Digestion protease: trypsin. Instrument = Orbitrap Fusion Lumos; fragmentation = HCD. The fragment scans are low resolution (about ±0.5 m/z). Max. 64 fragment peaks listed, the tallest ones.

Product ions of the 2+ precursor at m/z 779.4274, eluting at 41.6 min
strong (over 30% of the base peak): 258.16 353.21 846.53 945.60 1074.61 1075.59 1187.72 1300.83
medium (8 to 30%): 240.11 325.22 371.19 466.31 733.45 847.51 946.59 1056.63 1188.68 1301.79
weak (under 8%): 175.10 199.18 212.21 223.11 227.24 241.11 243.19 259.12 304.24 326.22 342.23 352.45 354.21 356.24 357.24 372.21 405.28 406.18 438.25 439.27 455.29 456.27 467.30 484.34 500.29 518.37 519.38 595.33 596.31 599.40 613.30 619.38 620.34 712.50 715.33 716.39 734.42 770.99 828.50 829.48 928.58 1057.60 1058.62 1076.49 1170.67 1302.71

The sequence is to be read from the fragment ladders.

A neutral mass of 1556.840 Da follows from the precursor at m/z 779.4274 with charge 2+.

y series read C-terminus first; origin at water plus a proton (19.018):
y1 175.10: +156.08 = R
y2 304.24: +129.14 = E
y3 405.28: +101.04 = T
y4 518.37: +113.09 = L/I
y5 619.38: +101.01 = T
y6 733.45: +114.07 = N
y7 846.53: +113.08 = L/I
y8 945.60: +99.07 = V
y9 1074.61: +129.01 = E
y10 1187.72: +113.11 = L/I
y11 1300.83: +113.11 = L/I
How far from the last y ion to MH+? 257.02 = a gap, perhaps A + W, or E + K/Q, or R + T

b series, N-terminal residue first, counted from a proton (1.007):
b2 258.16: +257.15 = a gap, perhaps A + W, or E + K/Q, or R + T
b3 371.19: +113.03 = L/I
b4 484.34: +113.15 = L/I
b5 613.30: +128.96 = E
b6 712.50: +99.20 = V

From these steps alone: (257.15 Da)LLEVLNTLTER. L = Leu or Ile.

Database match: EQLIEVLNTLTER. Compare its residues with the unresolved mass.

257.15: EQ, 257.101 by calculation
Peptide mass: 1556.841 Da (calculated).

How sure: confident
Peak labels: 1074.61 (y9+), 1187.72 (y10+), 1075.59 (y9+ isotope), 846.53 (y7+), 945.60 (y8+), 1300.83 (y11+), 353.21 (b3-H2O+), 258.16 (b2+), 733.45 (y6+), 1188.68 (y10+ isotope), 371.19 (b3+), 240.11 (b2-H2O+), 1301.79 (y11+ isotope), 946.59 (y8+ isotope), 847.51 (y7+ isotope), 466.31 (b4-H2O+), 1056.63 (y9-H2O+), 734.42 (y6+ isotope), 619.38 (y5+), 405.28 (y3+), 595.33 (b5-H2O+), 175.10 (y1+), 518.37 (y4+), 613.30 (b5+), 716.39 (y6-NH3+), 829.48 (y7-NH3+), 484.34 (b4+), 372.21 (b3+ isotope), 712.50 (b6+), 620.34 (y5+ isotope), 828.50 (y7-H2O+), 500.29 (y4-H2O+), 406.18 (y3+ isotope), 519.38 (y4+ isotope), 304.24 (y2+), 1170.67 (y10-NH3+), 928.58 (y8-NH3+), 715.33 (y6-H2O+)